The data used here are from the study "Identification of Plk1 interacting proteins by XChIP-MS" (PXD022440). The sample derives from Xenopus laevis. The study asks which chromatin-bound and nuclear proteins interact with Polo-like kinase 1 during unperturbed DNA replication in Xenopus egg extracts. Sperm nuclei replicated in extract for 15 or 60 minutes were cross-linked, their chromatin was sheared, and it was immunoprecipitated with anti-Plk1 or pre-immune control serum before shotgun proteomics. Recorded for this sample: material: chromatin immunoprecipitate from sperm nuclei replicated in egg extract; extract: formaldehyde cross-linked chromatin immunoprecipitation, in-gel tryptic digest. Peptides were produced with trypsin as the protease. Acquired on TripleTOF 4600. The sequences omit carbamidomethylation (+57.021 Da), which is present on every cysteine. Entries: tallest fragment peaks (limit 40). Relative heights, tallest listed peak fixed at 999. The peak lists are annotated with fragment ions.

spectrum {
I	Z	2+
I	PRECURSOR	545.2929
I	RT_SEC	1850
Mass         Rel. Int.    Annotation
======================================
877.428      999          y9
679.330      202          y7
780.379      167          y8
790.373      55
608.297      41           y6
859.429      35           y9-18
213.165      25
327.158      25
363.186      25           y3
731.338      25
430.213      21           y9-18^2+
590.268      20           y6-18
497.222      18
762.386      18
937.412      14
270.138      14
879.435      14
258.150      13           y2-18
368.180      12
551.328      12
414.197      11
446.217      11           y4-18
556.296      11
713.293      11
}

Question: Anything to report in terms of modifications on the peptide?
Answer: None to report.

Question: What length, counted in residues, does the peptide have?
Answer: It has 11 residues.

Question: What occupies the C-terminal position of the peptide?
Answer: K = lysine.

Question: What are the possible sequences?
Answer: VIPTAGSTSEK (prob. 99%)

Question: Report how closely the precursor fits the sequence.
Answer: The calculated value is m/z 545.2930, and the resulting error is -0.1 ppm.

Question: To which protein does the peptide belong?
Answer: LOC432063 protein (LOC432063, Q6IR62), residues 193 to 203 (shared; other genes: 2).

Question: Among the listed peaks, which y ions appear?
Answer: y3, y6, y7, y8 and y9.

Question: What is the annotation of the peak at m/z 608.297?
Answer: The ion y6 gives the peak at m/z 608.297; it corresponds to the last 6 residues (GSTSEK), charge 1+.